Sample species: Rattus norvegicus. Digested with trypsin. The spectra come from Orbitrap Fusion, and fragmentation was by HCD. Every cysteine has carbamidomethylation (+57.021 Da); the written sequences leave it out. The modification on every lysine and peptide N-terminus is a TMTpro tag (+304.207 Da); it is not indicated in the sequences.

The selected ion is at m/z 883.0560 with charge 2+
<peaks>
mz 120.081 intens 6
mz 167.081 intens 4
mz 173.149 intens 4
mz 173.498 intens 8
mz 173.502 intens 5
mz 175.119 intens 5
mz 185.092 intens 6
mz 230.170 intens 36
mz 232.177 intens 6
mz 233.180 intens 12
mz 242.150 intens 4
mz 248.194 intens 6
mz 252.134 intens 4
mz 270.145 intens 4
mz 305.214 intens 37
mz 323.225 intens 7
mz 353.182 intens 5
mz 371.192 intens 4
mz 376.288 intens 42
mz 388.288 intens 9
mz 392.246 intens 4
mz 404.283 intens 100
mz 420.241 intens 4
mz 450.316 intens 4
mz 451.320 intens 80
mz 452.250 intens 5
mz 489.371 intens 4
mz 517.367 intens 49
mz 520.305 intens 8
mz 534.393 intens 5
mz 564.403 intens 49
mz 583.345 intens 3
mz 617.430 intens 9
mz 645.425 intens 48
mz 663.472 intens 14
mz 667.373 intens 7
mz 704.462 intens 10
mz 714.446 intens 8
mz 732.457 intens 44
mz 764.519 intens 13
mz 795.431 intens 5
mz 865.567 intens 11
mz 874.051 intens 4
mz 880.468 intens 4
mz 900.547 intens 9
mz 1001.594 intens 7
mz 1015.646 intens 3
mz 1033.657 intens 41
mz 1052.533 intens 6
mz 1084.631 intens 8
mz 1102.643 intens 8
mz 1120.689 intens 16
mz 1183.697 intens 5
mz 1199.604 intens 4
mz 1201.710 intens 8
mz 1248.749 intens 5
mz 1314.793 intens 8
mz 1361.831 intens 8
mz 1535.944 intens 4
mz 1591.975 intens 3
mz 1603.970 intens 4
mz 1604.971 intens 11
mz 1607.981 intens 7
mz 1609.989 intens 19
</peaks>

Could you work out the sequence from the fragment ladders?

The precursor ion (m/z 883.0560, charge 2+) has a neutral mass of 1764.097 Da.

Beginning at water plus a proton (19.018), read the y ions from the C-terminus:
y1 451.320: +432.302 = K(+304.21)
y2 564.403: +113.083 = L/I
y3 663.472: +99.069 = V
y4 764.519: +101.047 = T
y5 865.567: +101.048 = T
y7 1033.657: +168.090 = maybe A + P; order not shown
y8 1120.689: +87.032 = S
y9 1248.749: +128.060 = Q
y10 1361.831: +113.082 = L/I
End of the y ladder to MH+: 403.27 = V with the terminal +304.21

b-ion ladder, read starting at the N-terminus, from a single proton (1.007):
b1 404.283: +403.276 = V with the terminal +304.21
b2 517.367: +113.084 = L/I
b3 645.425: +128.058 = Q
b4 732.457: +87.032 = S
b6 900.547: +168.090 = maybe A + P; order not shown
b7 1001.594: +101.047 = T
b8 1102.643: +101.049 = T
b9 1201.710: +99.067 = V
b10 1314.793: +113.083 = L/I
The last b ion falls 432.30 short of MH+ minus water, which corresponds to K(+304.21)

Putting the steps together: VLQS<gap 168.090>TTVLK. This is not a full sequence. Mass does not tell L from I, so L stands for either.

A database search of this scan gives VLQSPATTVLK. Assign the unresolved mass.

168.090 = PA (calculated 168.090)
Peptide mass: 1764.101 Da (calculated).

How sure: near certain
Fragment ions:
- int. SP-H2O, 167.081
- int. SP, 185.092
- int. LQ, 242.150
- int. PAT-H2O, 252.134
- int. PAT, 270.145
- cleaved tag, 305.214
- int. PATT, 371.192
- a1, 376.288
- b1, 404.283
- y1, 451.320
- a2, 489.371
- b2, 517.367
- y2, 564.403
- int. PATTVL, 583.345
- a3, 617.430
- b3, 645.425
- y3, 663.472
- a4, 704.462
- b4-H2O, 714.446
- b4, 732.457
- y4, 764.519
- y5, 865.567
- parent-H2O 2+, 874.051
- b6, 900.547
- b7, 1001.594
- y7-H2O, 1015.646
- y7, 1033.657
- b8-H2O, 1084.631
- b8, 1102.643
- y8, 1120.689
- b9-H2O, 1183.697
- b9, 1201.710
- y9, 1248.749
- b10, 1314.793
- y10, 1361.831